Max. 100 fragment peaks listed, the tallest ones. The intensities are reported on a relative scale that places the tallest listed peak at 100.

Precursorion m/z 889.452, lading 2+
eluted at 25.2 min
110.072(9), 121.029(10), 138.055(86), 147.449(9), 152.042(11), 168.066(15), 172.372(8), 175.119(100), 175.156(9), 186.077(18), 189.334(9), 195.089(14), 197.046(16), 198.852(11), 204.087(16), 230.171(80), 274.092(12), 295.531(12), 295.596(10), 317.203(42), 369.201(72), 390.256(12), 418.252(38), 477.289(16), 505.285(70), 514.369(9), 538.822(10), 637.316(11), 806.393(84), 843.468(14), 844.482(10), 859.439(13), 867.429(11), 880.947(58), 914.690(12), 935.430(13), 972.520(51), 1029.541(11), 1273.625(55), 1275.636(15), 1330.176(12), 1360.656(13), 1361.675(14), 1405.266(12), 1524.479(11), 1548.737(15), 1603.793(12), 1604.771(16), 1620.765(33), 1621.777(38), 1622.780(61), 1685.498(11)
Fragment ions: 175.119 [y1]; 369.201 [y3]; 806.393 [y8]; 935.430 [y9]; 1273.625 [y12]; 637.316 [y12^2]; 1360.656 [y13]; 317.203 [b1]; 418.252 [b2]; 505.285 [b3]; 843.468 [b6]; 972.520 [b7]; 1029.541 [b8]; 1603.793 [b14]; 390.256 [a2]; 477.289 [a3]; 880.947 [p-17^2]; 195.089 [int GH]; 110.072 [immonium H]; 230.171 [tag ion]
Putative IDs:
  (+229.16)-STSPLQEGPGPEGHR [good, 90%]
Chemical formula: C72[13C]4H121N22[15N]O26
Explained intensity: 58%
Bond coverage: 8 of 14
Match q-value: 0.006

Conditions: Sample from Oreochromis niloticus niloticus. Tissue lysis in urea/SDS, reduction, alkylation, trypsin digestion, TMT labelling, pooling, high-pH reversed-phase fractionation, then nanoLC C18 with Q Exactive MS/MS (m/z 350-1300). Recorded for this sample: fraction: 5. Enzyme used for proteolysis: trypsin. Instrument: Q Exactive; fragmentation: HCD.